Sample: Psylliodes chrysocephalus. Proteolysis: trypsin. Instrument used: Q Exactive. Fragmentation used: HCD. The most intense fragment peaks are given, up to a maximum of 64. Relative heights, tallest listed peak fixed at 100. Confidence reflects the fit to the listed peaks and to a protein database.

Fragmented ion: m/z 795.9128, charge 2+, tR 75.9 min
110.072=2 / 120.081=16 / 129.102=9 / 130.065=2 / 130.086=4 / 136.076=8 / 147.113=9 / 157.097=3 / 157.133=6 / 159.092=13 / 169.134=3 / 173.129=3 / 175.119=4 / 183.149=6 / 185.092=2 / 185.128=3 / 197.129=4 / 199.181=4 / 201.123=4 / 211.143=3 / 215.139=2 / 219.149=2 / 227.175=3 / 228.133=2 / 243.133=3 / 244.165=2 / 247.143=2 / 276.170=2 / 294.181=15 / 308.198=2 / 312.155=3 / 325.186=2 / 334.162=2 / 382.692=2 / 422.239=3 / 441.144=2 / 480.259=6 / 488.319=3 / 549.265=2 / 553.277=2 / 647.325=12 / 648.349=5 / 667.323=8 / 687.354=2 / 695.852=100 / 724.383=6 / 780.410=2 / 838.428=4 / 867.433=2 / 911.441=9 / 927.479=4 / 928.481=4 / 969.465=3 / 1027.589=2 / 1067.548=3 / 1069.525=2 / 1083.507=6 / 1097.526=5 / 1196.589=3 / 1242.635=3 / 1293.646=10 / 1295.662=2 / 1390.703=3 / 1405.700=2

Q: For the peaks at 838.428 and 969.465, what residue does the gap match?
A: That is a gap of 131.037, so it matches methionine (M) (residue mass 131.040).

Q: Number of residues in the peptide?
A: The peptide has 13 residues.

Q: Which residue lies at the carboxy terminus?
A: K, lysine.

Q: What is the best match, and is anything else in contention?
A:
1. LSPPLNMNPFWFK | 0.99

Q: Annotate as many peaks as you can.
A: immonium F 120.081, y1-H2O 129.102, y1-NH3 130.086, y1 147.113, internal SP-CO 157.097, immonium W 159.092, a2 173.129, internal PL-CO 183.149, internal SP 185.092, b2 201.123, internal PL 211.143, internal LN 228.133, y2-H2O 276.170, y2 294.181, internal PPL 308.198, internal PLN 325.186, internal PPLN 422.239, y3 480.259, internal PPLNM 553.277, y10++ 647.325, internal PPLNMN 667.323, y11++ 695.852, y5 724.383, y6 838.428, b8 867.433, y7 969.465, y8 1083.507, y9 1196.589, y10 1293.646, y11 1390.703

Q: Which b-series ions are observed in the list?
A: b2 and b8.

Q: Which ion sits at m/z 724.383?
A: That's y5 at m/z 724.383, in other words the last 5 residues (PFWFK), charge 1+.

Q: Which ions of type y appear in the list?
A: y1, y2, y3, y5, y6, y7, y8, y9, y10 and y11.

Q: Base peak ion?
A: The peak at m/z 695.852 is assigned to y11++, which represents the last 11 residues (PPLNMNPFWFK), charge 2+.